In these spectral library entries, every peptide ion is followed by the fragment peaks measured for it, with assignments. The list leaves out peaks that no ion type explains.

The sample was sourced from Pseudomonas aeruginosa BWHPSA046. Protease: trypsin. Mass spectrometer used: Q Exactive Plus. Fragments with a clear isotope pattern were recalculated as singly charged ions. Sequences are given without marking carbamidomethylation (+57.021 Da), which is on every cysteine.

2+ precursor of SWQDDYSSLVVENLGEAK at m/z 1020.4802
159.092 20 W immonium
218.150 15 y2
228.134 14 internal NL
244.093 13 internal QD
246.125 33 a2
274.120 36 b2
329.182 14 y3-H2O
359.120 19 internal QDD
402.175 12 b3
404.215 19 y4
430.174 11 internal WQD
517.300 21 y5
631.341 32 y6
632.233 8 b5
760.382 43 y7
859.453 97 y8
874.915 9 y16-H2O++
958.521 73 y9
1011.473 8 prec-H2O++
1071.612 11 y10
1158.637 44 y11
1245.663 100 y12
1408.741 26 y13
1523.757 16 y14
1638.794 29 y15
1639.775 15 y15 iso1
Probability: 0.99

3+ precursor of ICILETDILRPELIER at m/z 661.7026
175.119 6 y1
199.181 1 internal IL-CO
227.175 1 internal IL
246.127 8 a2
274.122 21 b2
387.206 5 b3
733.404 1 y12-H2O++
756.425 4 y6
1008.584 1 y8-NH3
1138.697 12 y9
1253.723 2 y10
1354.768 15 y11
1483.814 25 y12
1596.895 74 y13
1709.980 100 y14
1852.997 1 y15-NH3
1870.011 36 y15
Probability: 0.99

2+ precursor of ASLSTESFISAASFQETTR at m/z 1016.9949
175.120 6 y1
254.151 5 b3-H2O
341.182 2 b4-H2O
359.192 2 b4
377.214 2 y3
442.231 3 b5-H2O
488.251 2 y4-H2O
506.258 4 y4
634.317 4 y5
781.385 8 y6
823.386 4 b8
868.416 30 y7
939.455 35 y8
1010.488 25 y9
1097.524 100 y10
1165.568 5 b12
1210.604 57 y11
1357.669 23 y12
1444.709 44 y13
1573.761 15 y14
1674.784 5 y15
1761.802 5 y16
1762.832 3 y16 iso1
Probability: 0.99